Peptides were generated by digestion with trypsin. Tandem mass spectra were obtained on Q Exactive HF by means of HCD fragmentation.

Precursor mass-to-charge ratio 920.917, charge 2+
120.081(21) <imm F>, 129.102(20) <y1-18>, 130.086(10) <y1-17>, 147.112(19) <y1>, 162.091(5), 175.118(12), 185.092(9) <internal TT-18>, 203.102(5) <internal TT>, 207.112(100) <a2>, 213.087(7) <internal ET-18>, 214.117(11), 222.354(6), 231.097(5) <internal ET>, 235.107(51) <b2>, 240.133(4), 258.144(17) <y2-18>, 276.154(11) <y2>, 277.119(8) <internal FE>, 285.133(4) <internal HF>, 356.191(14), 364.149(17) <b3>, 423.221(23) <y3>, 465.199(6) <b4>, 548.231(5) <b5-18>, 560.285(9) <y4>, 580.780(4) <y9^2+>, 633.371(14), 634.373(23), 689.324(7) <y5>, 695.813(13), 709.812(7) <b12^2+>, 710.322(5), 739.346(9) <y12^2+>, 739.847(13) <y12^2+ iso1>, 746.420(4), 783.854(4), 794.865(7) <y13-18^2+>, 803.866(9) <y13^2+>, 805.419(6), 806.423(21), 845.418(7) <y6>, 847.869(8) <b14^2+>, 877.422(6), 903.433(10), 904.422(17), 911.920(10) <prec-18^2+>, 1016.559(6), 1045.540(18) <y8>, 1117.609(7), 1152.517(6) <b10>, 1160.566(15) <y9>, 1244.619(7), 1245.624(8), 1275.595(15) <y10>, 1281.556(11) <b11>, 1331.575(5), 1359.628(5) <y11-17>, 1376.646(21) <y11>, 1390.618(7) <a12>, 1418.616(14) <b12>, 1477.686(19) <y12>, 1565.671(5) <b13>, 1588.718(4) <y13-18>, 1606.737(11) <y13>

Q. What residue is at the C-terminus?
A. Lysine (K).

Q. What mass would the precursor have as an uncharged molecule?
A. Taking the proton mass 1.00728 off the m/z and then multiplying by 2 gives 1839.819 Da.

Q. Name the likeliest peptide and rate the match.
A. SFETTDDSLREHFEK
Confidence in the match: confident, 99%

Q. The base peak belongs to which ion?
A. At m/z 207.112 the ion is a2, which denotes the first 2 residues (SF), charge 1+, minus CO.

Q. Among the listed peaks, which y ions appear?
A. y1, y2, y3, y4, y5, y6, y8, y9, y10, y11, y12 and y13.